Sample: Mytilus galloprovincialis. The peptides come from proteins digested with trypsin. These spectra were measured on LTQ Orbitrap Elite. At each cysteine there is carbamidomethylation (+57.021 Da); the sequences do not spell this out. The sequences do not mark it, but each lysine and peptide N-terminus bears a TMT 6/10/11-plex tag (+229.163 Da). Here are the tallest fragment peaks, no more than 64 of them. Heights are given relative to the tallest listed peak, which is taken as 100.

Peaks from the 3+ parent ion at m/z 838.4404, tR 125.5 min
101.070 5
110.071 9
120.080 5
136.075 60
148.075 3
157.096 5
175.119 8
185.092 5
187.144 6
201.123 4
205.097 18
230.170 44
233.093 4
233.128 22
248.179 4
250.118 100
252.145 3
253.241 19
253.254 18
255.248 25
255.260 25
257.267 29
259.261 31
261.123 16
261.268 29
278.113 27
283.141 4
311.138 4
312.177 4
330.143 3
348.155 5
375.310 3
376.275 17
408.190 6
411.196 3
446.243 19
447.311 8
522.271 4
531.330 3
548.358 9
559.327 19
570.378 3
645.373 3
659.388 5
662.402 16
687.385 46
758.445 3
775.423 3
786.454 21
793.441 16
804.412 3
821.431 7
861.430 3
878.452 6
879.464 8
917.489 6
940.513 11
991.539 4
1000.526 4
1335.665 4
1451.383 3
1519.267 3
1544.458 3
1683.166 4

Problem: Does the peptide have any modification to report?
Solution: No reportable modification.

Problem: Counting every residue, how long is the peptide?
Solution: Length: 20 residues.

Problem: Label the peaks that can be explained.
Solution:
175.119 → y1 +R
312.177 → y2 +H
821.431 → y7
878.452 → y8 +G
991.539 → y9 +I
446.243 → b2 +SE
559.327 → b3 +I
687.385 → b4 +Q
786.454 → b5 +V
917.489 → b6 +M
522.271 → y4-NH3
804.412 → y7-NH3
861.430 → y8-NH3
1000.526 → b7-H2O
531.330 → a3
659.388 → a4
283.141 → int PGQ
411.196 → int PGQQ
101.070 → imm Q
110.071 → imm H
136.075 → imm Y
230.170 → tag ion

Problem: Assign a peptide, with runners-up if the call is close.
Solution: SEIQVMTLNYNIGPGQQVHR
Confidence: high, 99%

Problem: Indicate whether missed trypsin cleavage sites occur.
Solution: Count: 0.